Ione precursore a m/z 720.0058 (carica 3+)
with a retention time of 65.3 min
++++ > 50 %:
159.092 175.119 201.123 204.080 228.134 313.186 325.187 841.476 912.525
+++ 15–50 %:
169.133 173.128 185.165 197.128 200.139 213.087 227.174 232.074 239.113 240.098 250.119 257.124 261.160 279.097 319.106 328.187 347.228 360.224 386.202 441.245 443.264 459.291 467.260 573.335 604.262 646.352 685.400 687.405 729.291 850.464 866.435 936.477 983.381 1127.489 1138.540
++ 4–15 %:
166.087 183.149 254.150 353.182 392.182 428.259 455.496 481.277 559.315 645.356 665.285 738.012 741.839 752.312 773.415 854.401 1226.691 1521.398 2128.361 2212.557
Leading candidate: C[Carbamidomethyl]ASPMHGQNPDIYDIVNVK (highly likely, 90%)
Modified residues: carbamidomethylation on C1
Elemental formula: C92H144N26O30S2
Calculated mass: 2156.9983 Da
Matched intensity: 14%
Cleavages seen: 7 of 18
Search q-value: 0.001
Organism: Saccharomyces cerevisiae
Neutral mass: 2156.996 Da
Specificity: one end was not made by the enzyme
Order not shown by the fragments: C1-A2, P4-N9, P10-I12, D14-I15, N17-K19
Assigned peaks:
- a2, 204.08
- b2, 232.07
- b3, 319.11
- y3, 360.22
- y4, 459.29
- y6, 687.41
- y7, 850.46
- b9, 983.38

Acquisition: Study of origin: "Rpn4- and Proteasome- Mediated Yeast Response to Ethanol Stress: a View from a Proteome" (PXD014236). Taxon: Saccharomyces cerevisiae. Cells lysed by sonication in ProteaseMAX, reduced, alkylated, trypsin digested, desalted on Oasis HLB. Nano LC C18 (120 min gradient) on Q Exactive HF, DDA top 15. Conditions of this sample: medium: YPD. Proteolysis was carried out with trypsin. These spectra were measured on Q Exactive HF.